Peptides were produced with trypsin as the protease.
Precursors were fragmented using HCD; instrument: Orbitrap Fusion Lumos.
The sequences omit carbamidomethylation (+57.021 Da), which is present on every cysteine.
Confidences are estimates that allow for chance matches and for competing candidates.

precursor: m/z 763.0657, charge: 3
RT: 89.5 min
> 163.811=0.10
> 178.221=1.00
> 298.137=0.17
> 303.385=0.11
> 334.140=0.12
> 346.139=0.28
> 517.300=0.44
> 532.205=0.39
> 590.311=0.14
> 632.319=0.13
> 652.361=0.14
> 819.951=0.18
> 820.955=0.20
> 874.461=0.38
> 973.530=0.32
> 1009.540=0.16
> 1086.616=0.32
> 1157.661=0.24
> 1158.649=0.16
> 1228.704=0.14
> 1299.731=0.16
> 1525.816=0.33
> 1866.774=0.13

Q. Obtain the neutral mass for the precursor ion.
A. Taking the proton mass 1.00728 off the m/z and then multiplying by 3 gives 2286.175 Da.

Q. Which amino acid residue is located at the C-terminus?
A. K (lysine).

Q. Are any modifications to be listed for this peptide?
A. Yes, list a diglycine remnant of ubiquitin on K15.

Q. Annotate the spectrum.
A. 517.300 y5+, 632.319 y6+, 874.461 y7+, 973.530 y8+, 1086.616 y9+, 1157.661 y10+, 1228.704 y11+, 1299.731 y12+, 1525.816 y14+, 819.951 y15++, 346.139 b3-H2O+, 532.205 b5-H2O+, 298.137 PEA internal, 334.140 FAD internal

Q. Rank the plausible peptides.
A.
  ESFADVLPEAAALVK[GG]DPSVSK, probability 0.99